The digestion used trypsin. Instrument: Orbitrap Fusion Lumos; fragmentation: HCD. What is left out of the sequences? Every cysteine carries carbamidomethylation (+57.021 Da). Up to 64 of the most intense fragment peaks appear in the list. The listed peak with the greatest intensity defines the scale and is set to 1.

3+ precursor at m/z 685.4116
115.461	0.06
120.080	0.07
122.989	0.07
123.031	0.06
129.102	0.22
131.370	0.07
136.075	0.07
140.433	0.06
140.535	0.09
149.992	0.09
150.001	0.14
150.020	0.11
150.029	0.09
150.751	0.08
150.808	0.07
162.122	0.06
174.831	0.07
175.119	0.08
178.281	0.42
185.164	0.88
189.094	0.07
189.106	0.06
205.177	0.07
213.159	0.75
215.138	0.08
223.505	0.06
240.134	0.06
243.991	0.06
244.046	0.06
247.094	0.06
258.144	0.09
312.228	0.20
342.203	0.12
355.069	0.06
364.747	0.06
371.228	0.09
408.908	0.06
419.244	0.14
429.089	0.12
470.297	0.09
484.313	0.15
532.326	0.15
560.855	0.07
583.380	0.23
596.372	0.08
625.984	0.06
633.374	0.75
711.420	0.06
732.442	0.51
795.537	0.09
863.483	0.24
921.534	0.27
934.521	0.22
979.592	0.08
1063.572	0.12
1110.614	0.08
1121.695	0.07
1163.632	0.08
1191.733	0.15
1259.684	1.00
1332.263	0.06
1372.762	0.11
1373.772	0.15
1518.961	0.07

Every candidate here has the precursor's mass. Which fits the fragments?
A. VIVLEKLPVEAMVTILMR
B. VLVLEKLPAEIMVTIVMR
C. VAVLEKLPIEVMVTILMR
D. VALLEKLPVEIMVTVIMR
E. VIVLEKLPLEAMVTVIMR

Answer: A
Totals of matched b and y ions: 18 for A, 7 for B, 9 for C, 2 for D and 8 for E.

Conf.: very high, 99%
What each peak is: 175.119 -> y1 | 419.244 -> y3 | 532.326 -> y4 | 633.374 -> y5 | 732.442 -> y6 | 863.483 -> y7 | 934.521 -> y8 | 1063.572 -> y9 | 1259.684 -> y11 | 1372.762 -> y12 | 921.534 -> y16(2+) | 213.159 -> b2 | 312.228 -> b3 | 795.537 -> b7 | 560.855 -> b10(2+) | 1191.733 -> b11 | 596.372 -> b11(2+) | 711.420 -> b13(2+) | 185.164 -> a2 | 215.138 -> internal-TI | 240.134 -> internal-EK-18 | 258.144 -> internal-EK | 342.203 -> internal-VLE | 371.228 -> internal-LEK | 470.297 -> internal-VLEK | 484.313 -> internal-LEKL | 1373.772 -> y12 M+1